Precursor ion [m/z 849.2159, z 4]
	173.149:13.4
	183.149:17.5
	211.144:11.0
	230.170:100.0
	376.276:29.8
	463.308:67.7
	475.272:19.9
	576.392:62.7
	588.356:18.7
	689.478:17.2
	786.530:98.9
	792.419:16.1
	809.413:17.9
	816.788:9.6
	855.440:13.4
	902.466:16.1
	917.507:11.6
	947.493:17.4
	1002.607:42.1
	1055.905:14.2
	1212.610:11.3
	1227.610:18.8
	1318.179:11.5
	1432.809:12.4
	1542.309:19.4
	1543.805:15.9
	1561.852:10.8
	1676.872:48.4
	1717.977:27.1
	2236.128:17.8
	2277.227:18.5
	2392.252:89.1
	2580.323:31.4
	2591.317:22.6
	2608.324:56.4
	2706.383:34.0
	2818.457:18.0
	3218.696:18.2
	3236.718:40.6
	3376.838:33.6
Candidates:
1. (+229.16)-GSTIETEQK(+229.16)EDK(+229.16)NEDSEPIISK(+229.16): 0.99
Formula: C134[13C]16H249N31[15N]4O52
Theoretical neutral mass: 3392.8334 Da
Error: +0.3 ppm
Bond coverage: 13 of 21
Order not shown by the fragments: G1-T3, E5-E7, Q8-K9, K12-E14, S16-E17
Annotation: y1 +K(+229.16) 376.28, y2 +S 463.31, y3 +I 576.39, y4 +I 689.48, y5 +P 786.53, y7 +SE 1002.61, y11 1717.98, b3 +(+229.16)-GST 475.27, b4 +I 588.36, b7 +ETE 947.49, b9 +QK(+229.16) 1432.81, b10 +E 1561.85, b11 +D 1676.87, b14 +K(+229.16)NE 2277.23, b15 +D 2392.25, b17 +SE 2608.32, b18(3+) +P 902.47, b19 +I 2818.46, b17-17 2591.32, a17 2580.32, int. PI-28 183.15, int. PI 211.14, intact tag 230.17

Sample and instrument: Source species: Canis lupus familiaris. Sample details: strain: MDCK-II. The proteins were cleaved with trypsin. MS used: Orbitrap Fusion Lumos.